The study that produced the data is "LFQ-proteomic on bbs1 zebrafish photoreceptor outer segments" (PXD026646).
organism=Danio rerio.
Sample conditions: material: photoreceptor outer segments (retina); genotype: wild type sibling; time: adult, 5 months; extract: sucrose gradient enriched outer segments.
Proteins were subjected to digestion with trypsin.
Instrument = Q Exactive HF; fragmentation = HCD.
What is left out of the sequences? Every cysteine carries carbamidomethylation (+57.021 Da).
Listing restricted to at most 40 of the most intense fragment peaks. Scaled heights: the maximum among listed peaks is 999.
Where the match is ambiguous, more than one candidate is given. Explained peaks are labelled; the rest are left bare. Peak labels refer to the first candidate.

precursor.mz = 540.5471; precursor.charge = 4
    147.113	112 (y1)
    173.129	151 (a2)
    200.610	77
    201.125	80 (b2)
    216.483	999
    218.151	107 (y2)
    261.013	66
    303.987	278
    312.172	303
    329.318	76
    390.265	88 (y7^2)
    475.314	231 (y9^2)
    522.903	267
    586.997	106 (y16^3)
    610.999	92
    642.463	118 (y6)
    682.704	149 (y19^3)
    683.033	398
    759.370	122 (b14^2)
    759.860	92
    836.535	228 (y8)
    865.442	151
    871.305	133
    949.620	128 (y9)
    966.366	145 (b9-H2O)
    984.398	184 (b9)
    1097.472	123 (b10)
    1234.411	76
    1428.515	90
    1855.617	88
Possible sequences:
1. ISEAHDEDSLILGHLLVVAK, 0.99
Formula: C96H159N25O31; Theoretical neutral mass: 2158.1634 Da; Precursor mass error: -1.9 ppm; Bond coverage: 11 of 19; Source protein: Hint2 protein (hint2, A3KP93); Protein's organism: Danio rerio; Measured neutral mass: 2158.159 Da